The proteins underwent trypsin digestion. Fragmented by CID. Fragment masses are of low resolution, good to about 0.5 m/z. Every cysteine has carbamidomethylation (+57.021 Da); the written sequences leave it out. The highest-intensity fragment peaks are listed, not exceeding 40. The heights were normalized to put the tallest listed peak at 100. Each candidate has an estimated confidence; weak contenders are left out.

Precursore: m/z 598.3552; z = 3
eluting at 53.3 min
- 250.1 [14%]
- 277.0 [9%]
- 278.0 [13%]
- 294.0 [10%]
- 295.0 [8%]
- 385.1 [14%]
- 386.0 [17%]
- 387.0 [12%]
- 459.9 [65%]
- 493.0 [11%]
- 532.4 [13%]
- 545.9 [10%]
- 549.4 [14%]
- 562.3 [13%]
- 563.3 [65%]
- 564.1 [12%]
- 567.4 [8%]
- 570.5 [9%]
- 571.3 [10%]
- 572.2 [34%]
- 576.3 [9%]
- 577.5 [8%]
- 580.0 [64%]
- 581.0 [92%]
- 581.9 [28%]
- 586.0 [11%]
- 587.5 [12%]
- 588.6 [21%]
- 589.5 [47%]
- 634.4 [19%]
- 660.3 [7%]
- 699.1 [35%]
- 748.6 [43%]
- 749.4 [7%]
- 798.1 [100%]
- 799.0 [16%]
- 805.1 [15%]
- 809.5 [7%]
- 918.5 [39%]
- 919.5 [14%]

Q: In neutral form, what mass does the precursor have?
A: The expression (m/z − 1.00728) × 3 evaluates to 1792.044 Da.

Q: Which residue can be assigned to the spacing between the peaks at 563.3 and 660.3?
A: The gap comes to 97.0. The residue that fits is proline (P), residue mass 97.1.

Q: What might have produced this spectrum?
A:
1. VVVVEGILPVKPEATSR - 0.99

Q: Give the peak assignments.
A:
  493.0 y9²⁺
  549.4 y10²⁺
  563.3 y5
  567.4 b11²⁺
  634.4 y12²⁺
  660.3 y6
  699.1 y13²⁺
  748.6 y14²⁺
  798.1 y15²⁺
  809.5 b8